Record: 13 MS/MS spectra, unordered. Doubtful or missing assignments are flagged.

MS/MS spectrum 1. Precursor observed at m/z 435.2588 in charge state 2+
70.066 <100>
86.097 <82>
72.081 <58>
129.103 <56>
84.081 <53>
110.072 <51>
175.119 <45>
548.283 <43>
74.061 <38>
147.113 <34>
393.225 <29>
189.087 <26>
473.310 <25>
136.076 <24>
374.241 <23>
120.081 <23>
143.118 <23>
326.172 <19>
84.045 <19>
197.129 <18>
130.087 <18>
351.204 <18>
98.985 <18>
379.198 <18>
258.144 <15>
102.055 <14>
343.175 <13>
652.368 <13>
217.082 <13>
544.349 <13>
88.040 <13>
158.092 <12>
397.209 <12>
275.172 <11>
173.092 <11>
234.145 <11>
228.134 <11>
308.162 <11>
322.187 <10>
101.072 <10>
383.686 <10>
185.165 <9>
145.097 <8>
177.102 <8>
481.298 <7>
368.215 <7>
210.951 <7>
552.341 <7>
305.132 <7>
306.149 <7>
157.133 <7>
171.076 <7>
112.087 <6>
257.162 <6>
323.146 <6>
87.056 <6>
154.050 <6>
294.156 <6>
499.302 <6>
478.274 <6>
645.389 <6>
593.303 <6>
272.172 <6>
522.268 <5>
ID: [Glu->pyro-Glu]-ELTAVVQK (likely, 70%); something else (unlikely, 30%)
Fragment annotation: immonium V 72.081, immonium T 74.061, a1 84.045, immonium K-NH3 84.081, immonium L/I 86.097, immonium Q 101.072, immonium E 102.055, y1-H2O 129.103, y1-NH3 130.087, y1 147.113, a2 197.129, y2-H2O 257.162, y2-NH3 258.144, y2 275.172, b3-H2O 308.162, b3 326.172, y3 374.241, b4-H2O 379.198, b4 397.209, y4 473.310, y5 544.349, y6 645.389

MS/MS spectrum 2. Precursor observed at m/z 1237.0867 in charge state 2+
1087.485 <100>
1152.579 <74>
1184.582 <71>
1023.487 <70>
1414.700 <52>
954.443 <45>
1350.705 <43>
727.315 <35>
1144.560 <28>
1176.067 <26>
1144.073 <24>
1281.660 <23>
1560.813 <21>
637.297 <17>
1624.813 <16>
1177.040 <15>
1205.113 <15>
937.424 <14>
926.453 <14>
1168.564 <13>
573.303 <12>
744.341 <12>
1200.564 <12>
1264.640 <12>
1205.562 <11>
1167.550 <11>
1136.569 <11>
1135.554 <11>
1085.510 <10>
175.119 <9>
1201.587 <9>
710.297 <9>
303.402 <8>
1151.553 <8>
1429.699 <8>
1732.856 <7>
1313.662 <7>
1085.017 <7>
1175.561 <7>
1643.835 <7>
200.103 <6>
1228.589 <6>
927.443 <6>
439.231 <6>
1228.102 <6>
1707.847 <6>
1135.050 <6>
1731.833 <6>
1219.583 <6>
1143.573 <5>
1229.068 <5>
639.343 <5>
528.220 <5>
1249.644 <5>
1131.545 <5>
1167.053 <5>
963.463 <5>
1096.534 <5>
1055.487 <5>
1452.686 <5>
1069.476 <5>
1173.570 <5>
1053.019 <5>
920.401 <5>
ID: AQWGSNM[Carbamidomethyl]QVTLIPTHDSEVM[Oxidation]R (unlikely, 35%); something else (likely, 65%)
Fragment annotation: y1 175.119, b2 200.103, y5-CH4SO 573.303, y5 637.297, y16-H2O++ 963.463, y9-CH4SO 1023.487, y9-H2O 1069.476, y9 1087.485, y10-CH4SO 1136.569, y10 1200.564, y11 1313.662, y12-CH4SO 1350.705, y12 1414.700, y14-NH3 1624.813

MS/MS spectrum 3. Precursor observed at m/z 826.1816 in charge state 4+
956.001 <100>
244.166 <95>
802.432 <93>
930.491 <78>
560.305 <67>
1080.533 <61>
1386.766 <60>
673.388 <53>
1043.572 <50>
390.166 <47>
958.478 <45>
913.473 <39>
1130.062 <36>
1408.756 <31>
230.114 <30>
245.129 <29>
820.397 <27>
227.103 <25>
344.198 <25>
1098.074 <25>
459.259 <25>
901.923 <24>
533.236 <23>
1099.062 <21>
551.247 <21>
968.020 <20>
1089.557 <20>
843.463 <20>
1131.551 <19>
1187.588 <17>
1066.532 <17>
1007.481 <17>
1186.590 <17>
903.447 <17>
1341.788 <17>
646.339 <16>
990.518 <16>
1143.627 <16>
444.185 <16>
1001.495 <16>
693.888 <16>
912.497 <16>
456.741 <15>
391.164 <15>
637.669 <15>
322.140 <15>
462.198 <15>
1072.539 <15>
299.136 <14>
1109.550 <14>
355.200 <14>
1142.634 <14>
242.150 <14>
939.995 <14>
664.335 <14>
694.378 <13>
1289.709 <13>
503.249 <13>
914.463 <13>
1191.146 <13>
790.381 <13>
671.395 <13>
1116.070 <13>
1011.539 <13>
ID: SAASYALGSISVGNLPEYLPFVLQEITSQPK, carrying a sodium ion in place of a proton (+21.982 Da) at an undetermined site (probable, 90%)
Fragment annotation: b3 230.114, internal LQ 242.150, y2 244.166, internal PF 245.129, b4-H2O 299.136, internal ASY 322.140, internal PFV 344.198, y3-NH3 355.200, y8-H2O++ 456.741, y4 459.259, b5-H2O 462.198, b6-H2O 533.236, b6 551.247, y5 560.305, b7 664.335, y6 673.388, y12++ 693.888, b9-H2O 790.381, y7 802.432, y8-NH3 913.473, y8 930.491, y16++ 956.001, y9 1043.572, b12-H2O 1089.557, y19++ 1098.074, y10 1142.634, y11 1289.709, y12 1386.766

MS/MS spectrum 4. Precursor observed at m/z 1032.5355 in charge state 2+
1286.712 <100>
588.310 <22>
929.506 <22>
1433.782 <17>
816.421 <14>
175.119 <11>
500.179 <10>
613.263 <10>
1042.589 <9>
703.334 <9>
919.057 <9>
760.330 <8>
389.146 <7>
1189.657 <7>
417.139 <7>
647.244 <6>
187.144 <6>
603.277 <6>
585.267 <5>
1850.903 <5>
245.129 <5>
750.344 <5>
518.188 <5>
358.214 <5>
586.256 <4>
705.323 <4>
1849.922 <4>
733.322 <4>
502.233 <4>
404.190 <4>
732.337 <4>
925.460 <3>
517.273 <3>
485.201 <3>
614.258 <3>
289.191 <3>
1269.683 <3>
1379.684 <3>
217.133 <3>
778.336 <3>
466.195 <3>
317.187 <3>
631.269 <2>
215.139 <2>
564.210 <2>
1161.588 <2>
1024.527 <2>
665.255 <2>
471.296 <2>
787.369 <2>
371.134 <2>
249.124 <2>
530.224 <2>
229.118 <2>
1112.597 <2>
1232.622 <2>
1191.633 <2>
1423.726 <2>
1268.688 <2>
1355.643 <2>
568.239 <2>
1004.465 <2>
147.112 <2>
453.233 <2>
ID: TLD[Dehydrated]DGFFPFIILDAINDR (possible, 45%); TLDD[Dehydrated]GFFPFIILDAINDR (possible, 45%)
The fragments leave the site open.
Fragment annotation, assuming the first: y1 175.119, a2 187.144, b2 215.139, internal FP-CO 217.133, internal LD 229.118, internal FP 245.129, internal PFI 358.214, y3 404.190, internal D[Dehydrated]DGF 417.139, b5-H2O 466.195, internal PFII 471.296, y4 517.273, y5 588.310, a6 603.277, b6-H2O 613.263, b6 631.269, y6 703.334, a7 750.344, b7-H2O 760.330, b7 778.336, y7 816.421, y16++ 925.460, y8 929.506, y9 1042.589, y10 1189.657, y11-NH3 1269.683, y11 1286.712, y12 1433.782, y16 1849.922

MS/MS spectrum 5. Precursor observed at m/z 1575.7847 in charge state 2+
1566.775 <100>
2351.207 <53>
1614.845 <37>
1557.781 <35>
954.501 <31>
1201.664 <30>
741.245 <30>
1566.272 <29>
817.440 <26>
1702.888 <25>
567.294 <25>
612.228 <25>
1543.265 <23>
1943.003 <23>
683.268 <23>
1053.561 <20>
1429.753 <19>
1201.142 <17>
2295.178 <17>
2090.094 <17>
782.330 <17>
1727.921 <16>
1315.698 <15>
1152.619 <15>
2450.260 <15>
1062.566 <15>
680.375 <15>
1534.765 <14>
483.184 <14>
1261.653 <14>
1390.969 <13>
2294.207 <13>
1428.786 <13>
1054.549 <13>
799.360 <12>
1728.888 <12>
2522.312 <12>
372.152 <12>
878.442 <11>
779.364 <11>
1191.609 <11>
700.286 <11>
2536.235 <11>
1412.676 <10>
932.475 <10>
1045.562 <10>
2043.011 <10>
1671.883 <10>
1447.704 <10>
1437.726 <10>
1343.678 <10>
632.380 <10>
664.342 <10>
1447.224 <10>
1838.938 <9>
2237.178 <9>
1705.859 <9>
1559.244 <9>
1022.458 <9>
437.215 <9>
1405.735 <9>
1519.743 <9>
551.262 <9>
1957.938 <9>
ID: QENQEAVGGFFSQIGELYVVHHLWAYK with an M+1 precursor (confident, 99%)
Fragment annotation: b3 372.152, b4-NH3 483.184, y4 567.294, b5-NH3 612.228, y5 680.375, b6-NH3 683.268, b6 700.286, b7-NH3 782.330, b7 799.360, y6 817.440, y7 954.501, y17++ 1045.562, y8 1053.561, y9 1152.619, y10 1315.698, y11 1428.786, y25-H2O++ 1437.726, prec-H2O++ 1566.272, prec-NH3++ 1566.775, y13 1614.845, y14 1727.921, y15-NH3 1838.938, y16 1943.003, y17 2090.094, y18 2237.178, y19 2294.207, y20 2351.207, y21 2450.260

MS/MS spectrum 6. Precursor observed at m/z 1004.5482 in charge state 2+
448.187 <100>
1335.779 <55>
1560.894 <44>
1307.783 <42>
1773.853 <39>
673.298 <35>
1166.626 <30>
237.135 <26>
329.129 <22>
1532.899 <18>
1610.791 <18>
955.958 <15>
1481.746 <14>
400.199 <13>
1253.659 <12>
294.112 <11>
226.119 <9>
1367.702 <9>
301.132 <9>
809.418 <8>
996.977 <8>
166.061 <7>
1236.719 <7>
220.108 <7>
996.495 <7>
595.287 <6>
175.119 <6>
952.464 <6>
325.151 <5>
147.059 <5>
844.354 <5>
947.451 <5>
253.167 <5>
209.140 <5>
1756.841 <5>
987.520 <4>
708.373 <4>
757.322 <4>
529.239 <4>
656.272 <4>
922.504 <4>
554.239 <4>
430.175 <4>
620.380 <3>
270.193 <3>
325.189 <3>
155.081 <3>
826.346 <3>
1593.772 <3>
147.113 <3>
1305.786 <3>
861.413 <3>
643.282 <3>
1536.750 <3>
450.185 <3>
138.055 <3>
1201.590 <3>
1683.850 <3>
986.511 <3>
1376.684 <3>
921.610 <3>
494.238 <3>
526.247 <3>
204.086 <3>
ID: LRPLLSQLGGNSVPQPGC[Propionamide]T (possible, 40%); something else (possible, 60%)
Fragment annotation: b2-NH3 253.167, b2 270.193, y2 294.112, internal VPQ 325.189, internal PGC[Propionamide] 329.129, y4-H2O 430.175, y4 448.187, internal PQPGC[Propionamide] 554.239, y6-NH3 656.272, y6 673.298, b12 1236.719, a13 1307.783, b13 1335.779, a15 1532.899, b15 1560.894

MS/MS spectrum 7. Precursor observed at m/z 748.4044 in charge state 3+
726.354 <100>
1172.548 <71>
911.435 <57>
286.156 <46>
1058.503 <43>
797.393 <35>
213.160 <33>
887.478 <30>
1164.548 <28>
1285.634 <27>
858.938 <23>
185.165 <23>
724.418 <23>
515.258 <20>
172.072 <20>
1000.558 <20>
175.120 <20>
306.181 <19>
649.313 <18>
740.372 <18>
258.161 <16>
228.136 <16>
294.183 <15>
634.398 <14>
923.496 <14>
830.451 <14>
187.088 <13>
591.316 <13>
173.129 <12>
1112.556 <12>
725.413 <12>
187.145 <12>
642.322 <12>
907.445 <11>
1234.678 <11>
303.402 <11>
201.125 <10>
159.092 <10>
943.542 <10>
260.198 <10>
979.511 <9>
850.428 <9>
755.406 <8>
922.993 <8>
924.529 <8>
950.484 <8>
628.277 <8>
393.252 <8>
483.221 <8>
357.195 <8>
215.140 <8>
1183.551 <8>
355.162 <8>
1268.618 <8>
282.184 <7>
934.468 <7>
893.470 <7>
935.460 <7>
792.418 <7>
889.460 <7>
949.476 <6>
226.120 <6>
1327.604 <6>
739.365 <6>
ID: VWIKPGAEQSFLYGNH[Carbamidomethyl]VLK (unlikely, 35%); something else (likely, 65%)
Fragment annotation: immonium W 159.092, internal PGA 226.120, a2 258.161, y2 260.198, b2 286.156, internal PGAE 355.162, internal PGAEQ 483.221, y6 724.418, y15-NH3++ 850.428, y15++ 858.938, y7 887.478, y16++ 922.993, y16++ iso1 923.496, b16-NH3++ 934.468, y17++ 979.511, y8 1000.558, y10 1234.678

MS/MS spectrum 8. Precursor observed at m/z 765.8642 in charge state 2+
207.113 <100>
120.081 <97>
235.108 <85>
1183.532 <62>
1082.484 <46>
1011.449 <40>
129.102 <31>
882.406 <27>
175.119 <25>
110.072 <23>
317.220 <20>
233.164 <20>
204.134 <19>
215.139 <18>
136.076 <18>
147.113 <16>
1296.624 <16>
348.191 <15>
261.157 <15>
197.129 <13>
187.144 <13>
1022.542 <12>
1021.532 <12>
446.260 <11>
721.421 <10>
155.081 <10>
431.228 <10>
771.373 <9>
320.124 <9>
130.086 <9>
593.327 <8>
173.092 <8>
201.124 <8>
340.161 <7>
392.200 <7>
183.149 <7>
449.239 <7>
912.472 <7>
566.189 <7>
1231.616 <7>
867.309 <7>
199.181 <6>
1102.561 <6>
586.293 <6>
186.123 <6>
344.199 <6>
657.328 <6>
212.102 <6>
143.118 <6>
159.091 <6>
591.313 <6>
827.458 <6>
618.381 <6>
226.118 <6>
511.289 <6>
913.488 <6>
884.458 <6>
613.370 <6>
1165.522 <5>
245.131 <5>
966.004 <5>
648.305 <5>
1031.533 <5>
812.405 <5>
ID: no peptide assigned

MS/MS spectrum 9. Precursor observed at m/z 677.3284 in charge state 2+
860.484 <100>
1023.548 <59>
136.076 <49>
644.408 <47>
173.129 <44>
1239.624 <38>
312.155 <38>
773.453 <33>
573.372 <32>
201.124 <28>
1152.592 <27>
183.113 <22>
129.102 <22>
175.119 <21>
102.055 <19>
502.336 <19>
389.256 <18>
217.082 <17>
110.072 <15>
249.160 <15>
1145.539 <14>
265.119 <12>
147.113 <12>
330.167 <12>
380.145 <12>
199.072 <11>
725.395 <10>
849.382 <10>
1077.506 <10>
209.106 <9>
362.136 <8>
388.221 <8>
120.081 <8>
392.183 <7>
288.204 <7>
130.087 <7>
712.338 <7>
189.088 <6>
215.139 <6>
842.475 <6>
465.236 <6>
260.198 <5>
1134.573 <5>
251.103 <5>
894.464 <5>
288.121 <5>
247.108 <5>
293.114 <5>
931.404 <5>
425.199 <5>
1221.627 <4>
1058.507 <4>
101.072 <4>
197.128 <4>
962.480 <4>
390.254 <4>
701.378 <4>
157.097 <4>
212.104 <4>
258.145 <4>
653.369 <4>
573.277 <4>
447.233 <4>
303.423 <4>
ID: YLDLHDC[Propionamide]YLK (likely, 75%); something else (unlikely, 25%)
Fragment annotation: immonium H 110.072, y1-H2O 129.102, y1-NH3 130.087, immonium Y 136.076, y1 147.113, a2 249.160, y2 260.198, b3 392.183, y6++ 425.199, y5 712.338, b7 931.404, y7 962.480, y8 1077.506

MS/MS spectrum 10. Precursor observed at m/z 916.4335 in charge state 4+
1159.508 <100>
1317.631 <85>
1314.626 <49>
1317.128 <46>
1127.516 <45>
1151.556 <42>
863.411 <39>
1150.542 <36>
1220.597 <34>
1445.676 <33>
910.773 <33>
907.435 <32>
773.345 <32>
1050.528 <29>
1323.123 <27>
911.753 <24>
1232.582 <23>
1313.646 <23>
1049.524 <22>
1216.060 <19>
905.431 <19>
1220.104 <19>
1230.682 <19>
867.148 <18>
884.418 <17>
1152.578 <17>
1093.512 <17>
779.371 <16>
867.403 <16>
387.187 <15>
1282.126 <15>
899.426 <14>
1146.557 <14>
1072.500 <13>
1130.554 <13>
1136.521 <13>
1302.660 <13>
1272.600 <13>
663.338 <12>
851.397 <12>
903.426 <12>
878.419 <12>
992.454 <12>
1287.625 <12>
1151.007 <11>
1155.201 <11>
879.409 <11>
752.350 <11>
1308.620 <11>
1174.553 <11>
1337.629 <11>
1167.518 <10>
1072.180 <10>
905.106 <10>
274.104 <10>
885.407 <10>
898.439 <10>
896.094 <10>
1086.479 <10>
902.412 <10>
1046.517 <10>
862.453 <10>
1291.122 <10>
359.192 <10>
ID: AQWGSNM[Oxidation]QVTLIPTHDSEVM[Oxidation]REWYQETHEK (unlikely, 20%); AQWGSNM[Oxidation]QVTLIPTHDSEVMREW[Oxidation]YQETHEK (unlikely, 10%); AQW[Oxidation]GSNMQVTLIPTHDSEVM[Oxidation]REWYQETHEK (unlikely, 5%); something else (likely, 65%)
The fragments leave the site open.
Fragment annotation, assuming the first: y18+++ 773.345, b16++ 898.439, y18-CH4SO++ 1127.516, y18-NH3++ 1151.007, y28+++ 1155.201, y18++ 1159.508, y19++ 1216.060, b11 1232.582, y20++ 1272.600, y21-CH4SO++ 1291.122, y21-NH3++ 1314.626, y21++ 1323.123

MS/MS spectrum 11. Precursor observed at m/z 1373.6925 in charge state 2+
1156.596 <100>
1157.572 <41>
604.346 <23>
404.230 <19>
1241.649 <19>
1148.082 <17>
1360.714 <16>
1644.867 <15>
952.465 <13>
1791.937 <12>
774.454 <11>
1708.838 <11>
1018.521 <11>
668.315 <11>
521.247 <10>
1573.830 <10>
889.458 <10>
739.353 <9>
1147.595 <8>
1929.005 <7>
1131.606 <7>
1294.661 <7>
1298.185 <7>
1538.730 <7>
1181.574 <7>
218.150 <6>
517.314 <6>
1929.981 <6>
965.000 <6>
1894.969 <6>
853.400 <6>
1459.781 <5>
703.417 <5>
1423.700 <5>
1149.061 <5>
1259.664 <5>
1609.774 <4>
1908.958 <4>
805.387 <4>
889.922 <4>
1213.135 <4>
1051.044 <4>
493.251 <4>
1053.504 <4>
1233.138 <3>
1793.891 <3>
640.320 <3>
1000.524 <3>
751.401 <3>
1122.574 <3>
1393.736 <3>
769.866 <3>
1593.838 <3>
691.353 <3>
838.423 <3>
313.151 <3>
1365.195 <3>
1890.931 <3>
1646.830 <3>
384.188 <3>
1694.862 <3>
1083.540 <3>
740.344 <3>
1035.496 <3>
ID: C[Trioxidation]LGIPNTAHFANVTQIEDAVSLWAK (probable, 90%)
Fragment annotation: y2 218.150, internal PNT 313.151, internal PNTA 384.188, y3 404.230, y4 517.314, internal PNTAH 521.247, y5 604.346, internal PNTAHF 668.315, y6 703.417, y7 774.454, y17++ 965.000, y18++ 1000.524, y9 1018.521, y19++ 1051.044, y10 1131.606, y21-H2O++ 1147.595, y21-NH3++ 1148.082, y21++ 1156.596, y22++ 1213.135, y23-NH3++ 1233.138, y23++ 1241.649, y11 1259.664, y24++ 1298.185, y12 1360.714, y13 1459.781, y14 1573.830, y15 1644.867, y16 1791.937, y17 1929.005

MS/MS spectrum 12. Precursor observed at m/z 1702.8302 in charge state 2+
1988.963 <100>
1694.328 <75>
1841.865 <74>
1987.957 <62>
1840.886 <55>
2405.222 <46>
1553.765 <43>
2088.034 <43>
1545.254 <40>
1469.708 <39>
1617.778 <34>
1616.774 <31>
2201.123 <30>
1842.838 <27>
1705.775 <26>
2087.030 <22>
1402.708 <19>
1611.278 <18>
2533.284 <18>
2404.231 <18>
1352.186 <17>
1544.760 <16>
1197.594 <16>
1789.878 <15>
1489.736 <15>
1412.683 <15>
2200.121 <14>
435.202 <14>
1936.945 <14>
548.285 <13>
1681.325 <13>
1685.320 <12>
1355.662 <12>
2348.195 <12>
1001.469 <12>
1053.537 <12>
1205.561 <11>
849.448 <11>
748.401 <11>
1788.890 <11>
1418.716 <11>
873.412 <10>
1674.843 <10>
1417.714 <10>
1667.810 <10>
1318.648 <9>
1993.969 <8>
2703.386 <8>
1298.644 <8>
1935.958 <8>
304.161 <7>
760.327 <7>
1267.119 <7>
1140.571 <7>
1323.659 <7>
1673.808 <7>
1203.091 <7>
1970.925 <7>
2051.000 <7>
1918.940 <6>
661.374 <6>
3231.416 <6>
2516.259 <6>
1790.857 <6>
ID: LADQC[Propionamide]TGLQGFLVFHSFGGGTGSGFTSLLMER (likely, 65%); something else (unlikely, 35%)
Fragment annotation: y2 304.161, y3 435.202, y4 548.285, y5 661.374, y6 748.401, b7 760.327, y7 849.448, b8 873.412, b9 1001.469, y9 1053.537, y10 1140.571, y11 1197.594, b11 1205.561, y12 1298.644, b12 1318.648, y13 1355.662, y14 1412.683, b13 1417.714, b13 iso1 1418.716, y15 1469.708, y16 1616.774, y16 iso1 1617.778, prec-NH3++ 1694.328, b16 1788.890, b16 iso1 1789.878, y18 1840.886, b17 1935.958, y19-NH3 1970.925, y19 1987.957, y19 iso1 1988.963

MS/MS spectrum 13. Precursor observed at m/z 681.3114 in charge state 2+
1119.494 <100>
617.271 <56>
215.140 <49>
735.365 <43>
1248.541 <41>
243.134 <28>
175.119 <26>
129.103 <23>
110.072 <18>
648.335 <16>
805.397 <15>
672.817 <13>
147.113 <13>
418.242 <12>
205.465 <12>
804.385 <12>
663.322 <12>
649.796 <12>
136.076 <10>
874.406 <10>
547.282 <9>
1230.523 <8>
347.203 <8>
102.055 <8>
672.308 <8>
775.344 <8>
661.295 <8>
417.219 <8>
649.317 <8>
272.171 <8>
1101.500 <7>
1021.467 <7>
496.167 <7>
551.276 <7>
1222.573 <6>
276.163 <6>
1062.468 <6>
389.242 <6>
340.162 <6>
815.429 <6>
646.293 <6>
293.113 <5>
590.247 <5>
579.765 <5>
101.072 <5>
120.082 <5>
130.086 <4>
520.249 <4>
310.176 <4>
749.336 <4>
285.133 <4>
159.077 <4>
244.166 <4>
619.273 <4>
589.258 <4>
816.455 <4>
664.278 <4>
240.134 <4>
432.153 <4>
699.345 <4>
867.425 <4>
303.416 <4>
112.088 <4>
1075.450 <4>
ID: IEGD[Dehydrated]ETSTEAATR (possible, 40%); IEGDET[Dehydrated]STEAATR (unlikely, 30%); IEGDE[Dehydrated]TSTEAATR (unlikely, 15%)
The fragments leave the site open.
Fragment annotation, assuming the first: immonium E 102.055, immonium R-NH3 112.088, y1 175.119, a2 215.140, b2 243.134, y2 276.163, y3 347.203, y4 418.242, y5 547.282, y6 648.335, prec-H2O++ 672.308, y7 735.365, y10 1062.468, y11-H2O 1101.500, y11 1119.494, y12-H2O 1230.523, y12 1248.541

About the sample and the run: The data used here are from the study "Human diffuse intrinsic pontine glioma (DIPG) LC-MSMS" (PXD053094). The specimen is from Homo sapiens. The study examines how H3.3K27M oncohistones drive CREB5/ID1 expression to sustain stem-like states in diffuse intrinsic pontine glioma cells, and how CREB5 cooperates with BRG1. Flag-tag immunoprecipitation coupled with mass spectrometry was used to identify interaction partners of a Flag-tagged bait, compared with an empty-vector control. Conditions of this sample: material: anti-Flag immunoprecipitate from whole-cell lysate; extract: Flag affinity pull-down, SDS-PAGE gel bands. The proteins had been digested by trypsin. Acquisition details: instrument Q Exactive HF, fragmentation HCD.